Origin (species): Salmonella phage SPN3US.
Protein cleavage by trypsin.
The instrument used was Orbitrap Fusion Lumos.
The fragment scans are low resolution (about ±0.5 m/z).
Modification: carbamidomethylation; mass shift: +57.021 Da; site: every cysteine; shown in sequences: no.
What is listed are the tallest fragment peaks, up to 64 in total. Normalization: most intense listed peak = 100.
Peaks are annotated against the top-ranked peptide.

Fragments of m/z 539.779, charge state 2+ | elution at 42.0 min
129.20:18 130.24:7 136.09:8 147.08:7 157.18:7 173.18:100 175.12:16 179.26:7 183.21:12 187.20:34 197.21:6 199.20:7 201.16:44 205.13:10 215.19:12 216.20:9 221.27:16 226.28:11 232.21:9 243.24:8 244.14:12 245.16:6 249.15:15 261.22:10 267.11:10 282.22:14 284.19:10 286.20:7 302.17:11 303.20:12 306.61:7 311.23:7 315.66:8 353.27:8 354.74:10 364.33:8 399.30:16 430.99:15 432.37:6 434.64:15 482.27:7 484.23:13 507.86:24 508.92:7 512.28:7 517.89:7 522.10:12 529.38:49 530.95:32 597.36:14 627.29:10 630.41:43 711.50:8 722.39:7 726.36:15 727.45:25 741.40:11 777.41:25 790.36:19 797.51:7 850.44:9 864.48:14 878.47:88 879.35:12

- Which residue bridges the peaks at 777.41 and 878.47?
  Observed 101.06, residue mass 101.05, matched to threonine (T).

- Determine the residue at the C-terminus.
  It is arginine (R).

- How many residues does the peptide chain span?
  9 amino acid residues.

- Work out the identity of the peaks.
  173.18 [a(2)], 878.47 [y(7)], 529.38 [y(4)], 201.16 [b(2)], 630.41 [y(5)], 530.95 [precursor-H2O 2+], 777.41 [y(6)], 175.12 [y(1)], 183.21 [b(2)-H2O], 303.20 [y(2)], 879.35 [y(7) 13C], 302.17 [b(3)], 284.19 [b(3)-H2O], 315.66 [y(5) 2+], 512.28 [y(4)-NH3], 157.18 [y(1)-H2O], 286.20 [y(2)-NH3], 432.37 [y(3)]

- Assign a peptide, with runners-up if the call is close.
  TVTFTPEQR
Confidence: high

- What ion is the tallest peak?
  The ion a(2) gives the peak at m/z 173.18; it corresponds to the first 2 residues (TV), charge 1+, minus CO.

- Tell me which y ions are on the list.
  y1, y2, y3, y4, y5, y6 and y7.